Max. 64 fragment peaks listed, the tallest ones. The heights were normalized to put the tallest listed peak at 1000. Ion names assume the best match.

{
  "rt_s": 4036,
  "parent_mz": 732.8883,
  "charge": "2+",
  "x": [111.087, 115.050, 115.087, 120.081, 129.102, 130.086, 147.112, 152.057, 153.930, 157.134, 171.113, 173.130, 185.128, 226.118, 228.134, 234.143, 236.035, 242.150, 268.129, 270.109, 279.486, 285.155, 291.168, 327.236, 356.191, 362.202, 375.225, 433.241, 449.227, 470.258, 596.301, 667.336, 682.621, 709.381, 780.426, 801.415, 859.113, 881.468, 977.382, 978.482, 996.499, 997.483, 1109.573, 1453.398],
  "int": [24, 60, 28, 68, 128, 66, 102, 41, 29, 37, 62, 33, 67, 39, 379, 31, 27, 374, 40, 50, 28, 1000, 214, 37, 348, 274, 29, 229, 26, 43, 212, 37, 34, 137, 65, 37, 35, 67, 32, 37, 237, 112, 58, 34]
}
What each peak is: 147.112 = y1 +K; 234.143 = y2 +S; 291.168 = y3 +G; 362.202 = y4 +A; 433.241 = y5 +A; 596.301 = y6 +Y; 709.381 = y7 +L; 780.426 = y8 +A; 881.468 = y9 +T; 996.499 = y10 +D; 1109.573 = y11 +L; 115.050 = b1 +(+43.01)-A; 228.134 = b2 +L; 285.155 = b3 +G; 356.191 = b4 +A; 129.102 = y1-H2O; 130.086 = y1-NH3; 978.482 = y10-H2O; 667.336 = b7-H2O; 157.134 = AL-CO internal; 171.113 = LG internal; 185.128 = AL internal; 242.150 = LGA internal
Call: (+43.01)-ALGALDTALYAAGSK
Probability correct: 99%
Next best: none found
Formula: C64H105N17O22
Cleavages seen: 14 of 14
Observed mass: 1463.762 Da
Stretches of unproven order: none

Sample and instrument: The sample originates from Homo sapiens. Conditions of this sample: material: lung tissue; clinical group: lung squamous cell carcinoma tumor; method: label-free LC-MS/MS, Q Exactive, basic reversed-phase fractionation; fraction: bRPLC fraction 04. Fragmentation technique: HCD.